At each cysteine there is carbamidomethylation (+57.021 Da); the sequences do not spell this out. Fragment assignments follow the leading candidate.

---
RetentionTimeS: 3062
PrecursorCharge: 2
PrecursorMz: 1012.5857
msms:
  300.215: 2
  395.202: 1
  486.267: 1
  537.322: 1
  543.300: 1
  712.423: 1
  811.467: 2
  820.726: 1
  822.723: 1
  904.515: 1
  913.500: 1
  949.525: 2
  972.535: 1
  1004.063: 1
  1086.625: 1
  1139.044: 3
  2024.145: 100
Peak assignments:
y11	972.54
b8	811.47
precursor-NH3²⁺	1004.06
precursor	2024.15
Top candidate: KQEVGAVVGALLGAAAGSNLAK
Est. probability: 60%

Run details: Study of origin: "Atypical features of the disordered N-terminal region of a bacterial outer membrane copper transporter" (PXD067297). Source organism: Caulobacter vibrioides NA1000. Digestion enzyme: trypsin. Source instrument: timsTOF Pro.